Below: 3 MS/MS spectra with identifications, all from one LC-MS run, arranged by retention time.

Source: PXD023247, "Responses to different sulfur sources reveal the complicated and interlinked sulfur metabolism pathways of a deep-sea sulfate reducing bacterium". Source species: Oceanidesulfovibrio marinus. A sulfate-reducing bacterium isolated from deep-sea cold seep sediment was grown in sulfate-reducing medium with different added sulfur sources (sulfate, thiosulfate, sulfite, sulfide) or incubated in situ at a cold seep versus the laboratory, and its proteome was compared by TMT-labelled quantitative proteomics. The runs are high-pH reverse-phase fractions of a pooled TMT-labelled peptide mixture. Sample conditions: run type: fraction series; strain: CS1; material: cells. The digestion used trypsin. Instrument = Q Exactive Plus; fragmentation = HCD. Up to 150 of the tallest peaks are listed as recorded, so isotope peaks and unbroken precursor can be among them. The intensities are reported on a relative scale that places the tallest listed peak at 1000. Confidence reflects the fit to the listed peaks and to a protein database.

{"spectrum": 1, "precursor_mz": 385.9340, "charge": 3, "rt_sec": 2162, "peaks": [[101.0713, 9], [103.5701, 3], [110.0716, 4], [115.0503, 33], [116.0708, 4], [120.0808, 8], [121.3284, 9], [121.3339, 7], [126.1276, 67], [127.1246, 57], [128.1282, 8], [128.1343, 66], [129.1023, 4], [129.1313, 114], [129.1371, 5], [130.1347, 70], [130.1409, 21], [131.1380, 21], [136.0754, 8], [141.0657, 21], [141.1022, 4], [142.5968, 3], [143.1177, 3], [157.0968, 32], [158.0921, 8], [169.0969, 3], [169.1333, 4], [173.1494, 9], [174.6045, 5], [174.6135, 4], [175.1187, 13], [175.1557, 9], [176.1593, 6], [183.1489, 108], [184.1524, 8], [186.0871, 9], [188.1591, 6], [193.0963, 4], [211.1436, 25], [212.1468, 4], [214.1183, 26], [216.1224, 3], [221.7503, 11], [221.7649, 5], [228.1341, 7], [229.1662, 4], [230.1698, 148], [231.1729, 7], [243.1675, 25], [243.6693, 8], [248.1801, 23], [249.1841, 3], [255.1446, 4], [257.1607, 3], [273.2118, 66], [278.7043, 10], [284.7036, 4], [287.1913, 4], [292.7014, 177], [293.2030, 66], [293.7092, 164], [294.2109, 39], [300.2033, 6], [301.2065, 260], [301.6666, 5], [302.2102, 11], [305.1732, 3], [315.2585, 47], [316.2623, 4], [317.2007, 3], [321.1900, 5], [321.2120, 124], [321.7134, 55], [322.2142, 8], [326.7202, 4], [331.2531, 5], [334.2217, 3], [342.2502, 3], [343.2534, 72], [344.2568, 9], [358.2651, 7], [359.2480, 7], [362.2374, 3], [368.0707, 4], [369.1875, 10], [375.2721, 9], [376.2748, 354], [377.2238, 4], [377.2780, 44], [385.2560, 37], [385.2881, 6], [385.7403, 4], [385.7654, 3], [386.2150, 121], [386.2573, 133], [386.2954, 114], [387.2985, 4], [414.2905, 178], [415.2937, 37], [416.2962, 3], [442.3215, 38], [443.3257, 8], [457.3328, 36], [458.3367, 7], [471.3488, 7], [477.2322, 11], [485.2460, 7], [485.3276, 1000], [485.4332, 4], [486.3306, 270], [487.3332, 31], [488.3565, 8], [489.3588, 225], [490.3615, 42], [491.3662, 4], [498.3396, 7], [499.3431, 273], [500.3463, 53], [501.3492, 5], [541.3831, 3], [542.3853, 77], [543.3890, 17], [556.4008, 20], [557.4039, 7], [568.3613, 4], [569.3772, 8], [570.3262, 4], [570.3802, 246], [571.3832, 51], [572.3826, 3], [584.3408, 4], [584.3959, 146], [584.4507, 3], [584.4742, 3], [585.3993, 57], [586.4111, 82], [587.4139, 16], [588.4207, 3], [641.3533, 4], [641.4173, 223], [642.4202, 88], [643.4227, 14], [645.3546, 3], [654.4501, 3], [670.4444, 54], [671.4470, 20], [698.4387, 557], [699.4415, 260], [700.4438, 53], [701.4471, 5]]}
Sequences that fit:
#1 [+229.1629]-IVGAPLK[+229.1629] | 0.99
Matched intensity: 34%
From protein: Flavodoxin (DQK91_10335, A0A6P1ZH82)
Protein positions: 119-125
Peak labels: 126.1276 reporter, 127.1246 reporter, 128.1282 reporter, 128.1343 reporter, 129.1313 reporter, 129.1371 reporter, 130.1347 reporter, 130.1409 reporter, 131.1380 reporter, 228.1341 internal VGA, 230.1698 cleaved tag, 231.1729 cleaved tag M+1, 293.7092 y3++, 294.2109 y3++ M+1, 315.2585 a1+, 316.2623 a1+ M+1, 343.2534 b1+, 344.2568 b1+ M+1, 358.2651 y1-H2O+, 359.2480 y1-NH3+, 376.2748 y1+, 377.2780 y1+ M+1, 442.3215 b2+, 443.3257 b2+ M+1, 471.3488 a3+, 489.3588 y2+, 490.3615 y2+ M+1, 491.3662 y2+ M+2, 499.3431 b3+, 500.3463 b3+ M+1, 501.3492 b3+ M+2, 542.3853 a4+, 543.3890 a4+ M+1, 570.3802 b4+, 571.3832 b4+ M+1, 572.3826 b4+ M+2, 586.4111 y3+, 587.4139 y3+ M+1, 588.4207 y3+ M+2

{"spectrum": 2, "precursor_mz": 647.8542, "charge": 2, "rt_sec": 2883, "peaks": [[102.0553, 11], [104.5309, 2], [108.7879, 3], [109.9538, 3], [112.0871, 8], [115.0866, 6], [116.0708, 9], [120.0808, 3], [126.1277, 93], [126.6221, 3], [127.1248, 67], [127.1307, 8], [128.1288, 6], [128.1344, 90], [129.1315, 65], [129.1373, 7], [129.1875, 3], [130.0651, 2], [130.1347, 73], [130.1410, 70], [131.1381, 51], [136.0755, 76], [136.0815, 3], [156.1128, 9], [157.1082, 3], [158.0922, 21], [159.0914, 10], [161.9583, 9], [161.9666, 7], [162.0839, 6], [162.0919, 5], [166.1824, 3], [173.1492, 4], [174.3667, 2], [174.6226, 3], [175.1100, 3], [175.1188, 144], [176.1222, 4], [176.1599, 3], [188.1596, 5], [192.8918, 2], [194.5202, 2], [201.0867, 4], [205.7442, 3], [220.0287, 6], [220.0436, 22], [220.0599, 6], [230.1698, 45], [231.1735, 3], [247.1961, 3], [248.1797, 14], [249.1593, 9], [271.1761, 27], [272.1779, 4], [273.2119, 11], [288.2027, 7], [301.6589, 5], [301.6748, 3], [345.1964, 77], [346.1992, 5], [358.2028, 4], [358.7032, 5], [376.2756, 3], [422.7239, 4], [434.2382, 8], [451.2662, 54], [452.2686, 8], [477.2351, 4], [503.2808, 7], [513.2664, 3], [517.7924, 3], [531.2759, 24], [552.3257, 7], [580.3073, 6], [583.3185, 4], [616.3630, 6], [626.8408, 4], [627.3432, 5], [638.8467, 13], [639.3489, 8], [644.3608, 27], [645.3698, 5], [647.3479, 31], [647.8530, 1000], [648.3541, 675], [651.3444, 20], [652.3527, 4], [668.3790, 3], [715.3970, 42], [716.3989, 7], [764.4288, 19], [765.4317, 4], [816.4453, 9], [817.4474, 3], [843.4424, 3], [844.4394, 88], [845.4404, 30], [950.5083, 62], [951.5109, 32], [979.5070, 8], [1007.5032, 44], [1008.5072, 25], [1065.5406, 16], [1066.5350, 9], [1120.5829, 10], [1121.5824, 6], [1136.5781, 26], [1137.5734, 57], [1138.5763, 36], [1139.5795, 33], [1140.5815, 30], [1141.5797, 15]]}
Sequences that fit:
#1 [+229.1629]-DWLAEYIR | 0.99
Matched intensity: 87%
From protein: Methionine--tRNA ligase (metG, A0ABX6NAD1)
Protein positions: 167-174
Peak labels: 102.0553 Imm-E, 112.0871 Imm-R-NH3, 126.1277 reporter, 127.1248 reporter, 127.1307 reporter, 128.1288 reporter, 128.1344 reporter, 129.1315 reporter, 129.1373 reporter, 130.1347 reporter, 130.1410 reporter, 131.1381 reporter, 136.0755 Imm-Y, 157.1082 y1-H2O+, 158.0922 y1-NH3+, 159.0914 Imm-W, 175.1188 y1+, 176.1222 y1+ M+1, 201.0867 internal AE, 230.1698 cleaved tag, 231.1735 cleaved tag M+1, 271.1761 y2-NH3+, 272.1779 y2-NH3+ M+1, 288.2027 y2+, 345.1964 b1+, 346.1992 b1+ M+1, 434.2382 y3-NH3+, 451.2662 y3+, 452.2686 y3+ M+1, 477.2351 internal LAEY, 503.2808 a2+, 513.2664 b2-H2O+, 531.2759 b2+, 580.3073 y4+, 616.3630 a3+, 638.8467 precursor-H2O++, 639.3489 precursor-H2O++ M+1, 644.3608 b3+, 645.3698 b3+ M+1, 647.8530 precursor++, 648.3541 precursor++ M+1, 651.3444 y5+, 652.3527 y5+ M+1, 715.3970 b4+, 716.3989 b4+ M+1, 764.4288 y6+, 765.4317 y6+ M+1, 816.4453 a5+, 817.4474 a5+ M+1, 844.4394 b5+, 845.4404 b5+ M+1, 950.5083 y7+, 951.5109 y7+ M+1, 979.5070 a6+, 1007.5032 b6+, 1008.5072 b6+ M+1, 1120.5829 b7+, 1121.5824 b7+ M+1

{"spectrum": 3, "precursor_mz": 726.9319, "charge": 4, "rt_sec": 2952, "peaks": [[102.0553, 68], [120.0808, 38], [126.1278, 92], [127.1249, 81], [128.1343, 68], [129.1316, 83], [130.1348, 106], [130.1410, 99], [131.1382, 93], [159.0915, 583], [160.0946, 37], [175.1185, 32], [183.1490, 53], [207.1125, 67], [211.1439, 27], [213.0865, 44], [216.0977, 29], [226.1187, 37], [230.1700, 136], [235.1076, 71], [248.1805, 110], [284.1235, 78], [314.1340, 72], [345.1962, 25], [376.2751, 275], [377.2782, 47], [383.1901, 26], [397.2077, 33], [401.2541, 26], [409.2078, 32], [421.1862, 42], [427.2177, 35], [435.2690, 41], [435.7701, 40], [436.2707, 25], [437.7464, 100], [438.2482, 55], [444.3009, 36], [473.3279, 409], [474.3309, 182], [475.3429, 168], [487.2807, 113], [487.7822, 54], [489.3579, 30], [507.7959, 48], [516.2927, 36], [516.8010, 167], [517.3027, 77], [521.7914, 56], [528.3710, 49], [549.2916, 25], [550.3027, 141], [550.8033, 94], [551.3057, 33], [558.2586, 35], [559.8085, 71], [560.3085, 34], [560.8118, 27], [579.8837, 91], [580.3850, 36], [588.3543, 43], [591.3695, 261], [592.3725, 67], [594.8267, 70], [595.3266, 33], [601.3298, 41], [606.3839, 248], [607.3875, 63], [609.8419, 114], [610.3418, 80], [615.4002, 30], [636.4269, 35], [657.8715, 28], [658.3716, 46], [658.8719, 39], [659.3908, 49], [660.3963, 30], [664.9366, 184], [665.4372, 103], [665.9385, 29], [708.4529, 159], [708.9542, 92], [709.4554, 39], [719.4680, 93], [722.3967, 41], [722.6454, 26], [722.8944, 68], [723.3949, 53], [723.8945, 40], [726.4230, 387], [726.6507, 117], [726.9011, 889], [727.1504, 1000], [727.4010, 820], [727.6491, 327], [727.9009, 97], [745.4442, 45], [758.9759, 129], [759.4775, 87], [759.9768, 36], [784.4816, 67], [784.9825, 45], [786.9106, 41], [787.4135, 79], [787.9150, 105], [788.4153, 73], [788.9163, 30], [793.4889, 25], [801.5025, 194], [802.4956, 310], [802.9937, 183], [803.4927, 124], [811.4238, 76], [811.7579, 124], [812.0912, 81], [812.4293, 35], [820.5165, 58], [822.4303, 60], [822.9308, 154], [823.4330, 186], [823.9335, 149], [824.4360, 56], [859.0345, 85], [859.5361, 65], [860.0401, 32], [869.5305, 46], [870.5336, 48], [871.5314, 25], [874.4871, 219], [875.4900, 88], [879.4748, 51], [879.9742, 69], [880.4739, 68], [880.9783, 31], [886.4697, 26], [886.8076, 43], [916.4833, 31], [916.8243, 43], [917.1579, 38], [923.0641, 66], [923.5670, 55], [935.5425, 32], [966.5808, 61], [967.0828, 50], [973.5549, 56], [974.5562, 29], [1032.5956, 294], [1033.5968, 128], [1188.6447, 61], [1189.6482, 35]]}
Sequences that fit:
#1 [+229.1629]-TLFPGEVSGALSTSGLK[+229.1629]PTNLK[+229.1629] | 0.99
Matched intensity: 31%
Peak labels: 102.0553 Imm-E, 120.0808 Imm-F, 126.1278 reporter, 127.1249 reporter, 128.1343 reporter, 129.1316 reporter, 130.1348 reporter, 130.1410 reporter, 131.1382 reporter, 216.0977 internal SGA, 230.1700 cleaved tag, 284.1235 internal PGE, 376.2751 y1+, 377.2782 y1+ M+1, 383.1901 internal PGEV, 401.2541 y5++, 444.3009 b2+, 489.3579 y2+, 528.3710 internal GLK[+229.1629], 579.8837 y6++, 580.3850 y6++ M+1, 591.3695 b3+, 592.3725 b3+ M+1, 615.4002 internal SGLK[+229.1629], 636.4269 y7++, 664.9366 y8++, 665.4372 y8++ M+1, 665.9385 y8++ M+2, 708.4529 y9++, 708.9542 y9++ M+1, 709.4554 y9++ M+2, 745.4442 b5+, 758.9759 y10++, 759.4775 y10++ M+1, 759.9768 y10++ M+2, 784.4816 y5-NH3+, 793.4889 y11-H2O++, 801.5025 y5+, 802.4956 y11++, 802.9937 y11++ M+1, 803.4927 y11++ M+2, 859.0345 y12++, 859.5361 y12++ M+1, 860.0401 y12++ M+2, 874.4871 b6+, 875.4900 b6+ M+1, 923.0641 y14++, 923.5670 y14++ M+1, 966.5808 y15++, 967.0828 y15++ M+1, 973.5549 b7+, 974.5562 b7+ M+1, 1188.6447 b10+, 1189.6482 b10+ M+1